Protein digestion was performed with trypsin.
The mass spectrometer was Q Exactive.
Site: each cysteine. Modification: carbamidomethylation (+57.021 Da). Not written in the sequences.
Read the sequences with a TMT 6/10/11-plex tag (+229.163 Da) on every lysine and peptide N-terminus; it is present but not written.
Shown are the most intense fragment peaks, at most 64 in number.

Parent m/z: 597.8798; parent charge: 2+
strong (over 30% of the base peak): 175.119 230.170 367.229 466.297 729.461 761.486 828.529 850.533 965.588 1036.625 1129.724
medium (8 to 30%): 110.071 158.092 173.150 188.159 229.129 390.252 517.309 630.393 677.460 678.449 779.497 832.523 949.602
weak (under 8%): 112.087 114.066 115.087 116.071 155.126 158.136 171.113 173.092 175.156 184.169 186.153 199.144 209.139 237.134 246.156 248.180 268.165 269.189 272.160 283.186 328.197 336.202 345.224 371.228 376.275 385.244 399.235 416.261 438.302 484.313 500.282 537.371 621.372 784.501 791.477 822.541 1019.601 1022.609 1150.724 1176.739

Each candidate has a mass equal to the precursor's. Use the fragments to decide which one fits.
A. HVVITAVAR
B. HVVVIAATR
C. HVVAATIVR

The answer is HVVITAVAR, option A. Tally of matched b and y ions: 15 for A, 6 for B and 6 for C.

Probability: 0.99
Matched peaks: y1 at 175.12; y2 at 246.16; y3 at 345.22; y4 at 416.26; y5 at 517.31; y6 at 630.39; y7 at 729.46; y8 at 828.53; b1 at 367.23; b2 at 466.30; b4 at 678.45; b5 at 779.50; b5²⁺ at 390.25; b6 at 850.53; b7 at 949.60; y1-NH3 at 158.09; y2-NH3 at 229.13; y3-NH3 at 328.20; y4-NH3 at 399.24; y5-NH3 at 500.28; b5-H2O at 761.49; b6-H2O at 832.52; a2 at 438.30; a3 at 537.37; a6 at 822.54; int(AV) at 171.11; int(TA) at 173.09; int(VV) at 199.14; int(TAV) at 272.16; int(VITA) at 385.24; Imm-H at 110.07; Imm-R-NH3 at 112.09; intact tag at 230.17